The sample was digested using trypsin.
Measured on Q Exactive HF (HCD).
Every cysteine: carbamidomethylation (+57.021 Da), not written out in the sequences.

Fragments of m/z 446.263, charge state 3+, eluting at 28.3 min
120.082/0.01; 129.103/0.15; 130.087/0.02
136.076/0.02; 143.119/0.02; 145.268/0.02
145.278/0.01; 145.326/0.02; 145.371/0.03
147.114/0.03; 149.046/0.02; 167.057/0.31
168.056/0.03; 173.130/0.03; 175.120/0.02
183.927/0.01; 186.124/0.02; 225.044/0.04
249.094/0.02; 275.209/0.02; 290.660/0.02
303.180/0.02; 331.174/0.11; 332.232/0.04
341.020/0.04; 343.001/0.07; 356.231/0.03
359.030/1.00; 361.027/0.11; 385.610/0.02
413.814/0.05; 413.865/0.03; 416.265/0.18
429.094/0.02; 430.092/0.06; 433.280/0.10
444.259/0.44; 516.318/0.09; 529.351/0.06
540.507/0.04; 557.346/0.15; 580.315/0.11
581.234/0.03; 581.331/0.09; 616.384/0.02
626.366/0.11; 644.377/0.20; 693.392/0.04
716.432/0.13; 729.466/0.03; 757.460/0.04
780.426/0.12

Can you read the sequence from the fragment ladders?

For the precursor at m/z 446.263 in charge state 3+, the neutral mass is 1335.767 Da.

Reading from the C-terminal end, the y series starts at water plus a proton (19.018):
y1 147.114: +128.096 = K
y2 275.209: +128.095 = K
y3 332.232: +57.023 = G
y4 433.280: +101.048 = T
y5 580.315: +147.035 = M(+15.99)
y6 693.392: +113.077 = L/I
y7 780.426: +87.034 = S
Going from the last y ion to the whole peptide (MH+): 556.35 = an unresolved gap

b series, read from the N-terminus, beginning at a proton (1.007):
b(n) 331.174: +330.167 = an unresolved gap
b(n) 444.259: +113.085 = L/I
b(n) 557.346: +113.087 = L/I
b(n) 644.377: +87.031 = S
b(n) 757.460: +113.083 = L/I

Reading, N- to C-terminus: (330.167 Da)LLSLM[Oxidation]TGKK (unresolved stretches are given as masses). Each L may be isoleucine.

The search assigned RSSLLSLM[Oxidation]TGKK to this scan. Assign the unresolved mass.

- RSS: calculated 330.165, observed 330.167
The peptide's calculated mass is 1335.754 Da.

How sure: high
Peak identities: 129.103 [y1-H2O]; 130.087 [y1-NH3]; 147.114 [y1]; 275.209 [y2]; 290.660 [y5++]; 303.180 [a3]; 331.174 [b3]; 332.232 [y3]; 416.265 [a4]; 433.280 [y4]; 444.259 [b4]; 516.318 [y5-CH4SO]; 529.351 [a5]; 557.346 [b5]; 580.315 [y5]; 616.384 [a6]; 626.366 [b6-H2O]; 644.377 [b6]; 693.392 [y6]; 716.432 [y7-CH4SO]; 729.466 [a7]; 757.460 [b7]; 780.426 [y7]